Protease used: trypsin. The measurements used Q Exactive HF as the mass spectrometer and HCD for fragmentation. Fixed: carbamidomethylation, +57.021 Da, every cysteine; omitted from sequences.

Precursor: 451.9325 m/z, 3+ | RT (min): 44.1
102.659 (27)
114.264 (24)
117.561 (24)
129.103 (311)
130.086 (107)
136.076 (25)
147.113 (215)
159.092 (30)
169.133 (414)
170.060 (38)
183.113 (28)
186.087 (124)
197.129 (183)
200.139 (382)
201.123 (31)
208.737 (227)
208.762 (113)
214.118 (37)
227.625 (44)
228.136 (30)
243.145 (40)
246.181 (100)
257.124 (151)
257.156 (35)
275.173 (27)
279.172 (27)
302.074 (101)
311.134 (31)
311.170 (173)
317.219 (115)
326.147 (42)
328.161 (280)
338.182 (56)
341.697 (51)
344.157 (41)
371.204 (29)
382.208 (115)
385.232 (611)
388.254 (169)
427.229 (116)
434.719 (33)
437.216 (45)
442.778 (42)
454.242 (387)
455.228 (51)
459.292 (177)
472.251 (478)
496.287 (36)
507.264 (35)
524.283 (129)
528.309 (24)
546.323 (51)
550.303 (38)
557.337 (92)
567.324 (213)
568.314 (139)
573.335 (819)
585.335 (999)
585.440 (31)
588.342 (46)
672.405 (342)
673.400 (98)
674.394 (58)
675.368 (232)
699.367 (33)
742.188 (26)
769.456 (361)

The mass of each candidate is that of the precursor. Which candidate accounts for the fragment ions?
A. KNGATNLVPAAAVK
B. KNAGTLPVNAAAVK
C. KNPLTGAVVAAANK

It is B, KNAGTLPVNAAAVK.

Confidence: 99%
Peaks accounted for: 147.113 -> y1, 246.181 -> y2, 317.219 -> y3, 388.254 -> y4, 459.292 -> y5, 573.335 -> y6, 672.405 -> y7, 769.456 -> y8, 385.232 -> y8(2+), 243.145 -> b2, 371.204 -> b4, 472.251 -> b5, 585.335 -> b6, 341.697 -> b7(2+), 129.103 -> y1-18, 130.086 -> y1-17, 454.242 -> b5-18, 455.228 -> b5-17, 227.625 -> b5-18(2+), 567.324 -> b6-18, 568.314 -> b6-17, 557.337 -> a6, 169.133 -> internal-PV-28, 186.087 -> internal-NA, 197.129 -> internal-PV, 214.118 -> internal-VN, 257.124 -> internal-NAA, 311.170 -> internal-PVN, 328.161 -> internal-NAAA, 344.157 -> internal-NAGT, 382.208 -> internal-PVNA, 524.283 -> internal-PVNAAA